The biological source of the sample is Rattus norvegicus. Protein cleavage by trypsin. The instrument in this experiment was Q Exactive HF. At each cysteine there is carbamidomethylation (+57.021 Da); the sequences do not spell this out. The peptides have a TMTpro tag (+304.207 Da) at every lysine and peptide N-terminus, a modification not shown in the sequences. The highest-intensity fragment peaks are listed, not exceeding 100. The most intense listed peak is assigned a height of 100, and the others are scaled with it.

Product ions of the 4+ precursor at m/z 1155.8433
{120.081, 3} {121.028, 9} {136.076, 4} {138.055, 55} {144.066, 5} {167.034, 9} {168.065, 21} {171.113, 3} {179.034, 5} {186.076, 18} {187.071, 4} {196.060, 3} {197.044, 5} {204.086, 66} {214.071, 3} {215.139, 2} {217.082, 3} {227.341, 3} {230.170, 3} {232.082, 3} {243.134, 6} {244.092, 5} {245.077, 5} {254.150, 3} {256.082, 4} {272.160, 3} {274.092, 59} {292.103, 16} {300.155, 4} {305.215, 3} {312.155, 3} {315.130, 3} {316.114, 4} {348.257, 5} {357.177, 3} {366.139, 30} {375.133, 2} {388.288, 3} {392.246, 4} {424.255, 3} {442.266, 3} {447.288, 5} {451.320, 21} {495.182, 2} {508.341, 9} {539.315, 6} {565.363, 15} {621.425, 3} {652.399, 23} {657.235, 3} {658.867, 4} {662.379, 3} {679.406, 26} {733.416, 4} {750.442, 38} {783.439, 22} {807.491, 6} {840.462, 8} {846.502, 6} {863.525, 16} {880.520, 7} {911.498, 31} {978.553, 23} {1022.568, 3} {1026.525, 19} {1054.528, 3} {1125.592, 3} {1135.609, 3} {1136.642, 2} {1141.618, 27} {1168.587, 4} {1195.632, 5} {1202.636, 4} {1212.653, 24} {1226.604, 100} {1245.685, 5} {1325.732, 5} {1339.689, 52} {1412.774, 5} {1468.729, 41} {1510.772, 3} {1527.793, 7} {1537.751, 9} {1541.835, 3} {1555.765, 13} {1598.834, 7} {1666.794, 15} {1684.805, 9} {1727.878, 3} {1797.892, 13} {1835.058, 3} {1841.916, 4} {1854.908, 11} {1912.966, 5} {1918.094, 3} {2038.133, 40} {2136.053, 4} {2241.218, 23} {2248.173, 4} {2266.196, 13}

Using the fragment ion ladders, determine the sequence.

The neutral mass calculated from the precursor m/z 1155.8433 and charge 4+ is 4619.344 Da.

y-ion series, C-terminus onward, starting at 19.018 (water plus a proton):
y1 451.320: +432.302 = K(+304.21)
y2 565.363: +114.043 = N
y3 679.406: +114.043 = N
y4 750.442: +71.036 = A
y5 863.525: +113.083 = L/I
y6 978.553: +115.028 = D
y7 1141.618: +163.065 = Y
y8 1212.653: +71.035 = A
y9 1325.732: +113.079 = L/I
y10 1412.774: +87.042 = S
y11 1527.793: +115.019 = D
y12 1598.834: +71.041 = A
y13 1727.878: +129.044 = E
y14 1841.916: +114.038 = N
y15 1912.966: +71.050 = A
The whole peptide (MH+) lies 2707.39 above the last y ion, matching a gap (residues unknown)

We read the b series from the N-terminus, starting from a proton (1.007):
b1 392.246: +391.239 = S with the terminal +304.21
b2 539.315: +147.069 = F
b3 652.399: +113.084 = L/I
b4 783.439: +131.040 = M
b5 840.462: +57.023 = G
b6 911.498: +71.036 = A
b7 1026.525: +115.027 = D
b9 1226.604: +200.079 = a gap that may be A + E (this step gives no order)
b10 1339.689: +113.085 = L/I
b11 1468.729: +129.040 = E
b12 1555.765: +87.036 = S
b13 1684.805: +129.040 = E
b14 1797.892: +113.087 = L/I
b15 1854.908: +57.016 = G

Between the cleavages of b 1854.908 and y 1912.966, by the precursor mass: 853.48 = a gap (residues unknown)

From these steps alone: SFLMGAD[200.079]LESELG[853.48]ANEADSLAYDLANNK. L stands for leucine or isoleucine, which have the same mass.

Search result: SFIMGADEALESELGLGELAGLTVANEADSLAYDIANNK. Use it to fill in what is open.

The gap of 200.079 is EA, calculated 200.080.
The gap of 853.48 is LGELAGLTV, calculated 853.491.
Peptide mass: 4619.345 Da (calculated).

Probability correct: 99%
Ions assigned: imm. F at 120.081, imm. Y at 136.076, internal LG at 171.113, internal AD at 187.071, internal LT at 215.139, internal ES at 217.082, internal LE at 243.134, internal NE at 244.092, internal DE at 245.077, internal GLT-H2O at 254.150, internal GLT at 272.160, internal ELG at 300.155, intact tag at 305.215, internal ANE at 315.130, internal ADE at 316.114, internal GLGE at 357.177, internal MGAD at 375.133, b1 at 392.246, y1 at 451.320, b2 at 539.315, y2 at 565.363, b3 at 652.399, y3-NH3 at 662.379, y3 at 679.406, y4-NH3 at 733.416, y4 at 750.442, b4 at 783.439, b5 at 840.462, y5-NH3 at 846.502, y5 at 863.525, b6 at 911.498, y6 at 978.553, b7 at 1026.525, y7 at 1141.618, y8-NH3 at 1195.632, y8 at 1212.653, b9 at 1226.604, y9 at 1325.732, b10 at 1339.689, y10 at 1412.774, b11 at 1468.729, y11-NH3 at 1510.772, y11 at 1527.793, b12-H2O at 1537.751, b12 at 1555.765, y12 at 1598.834, b13-H2O at 1666.794, b13 at 1684.805, y13 at 1727.878, b14 at 1797.892, y14 at 1841.916, b15 at 1854.908, y15 at 1912.966, b18-H2O at 2136.053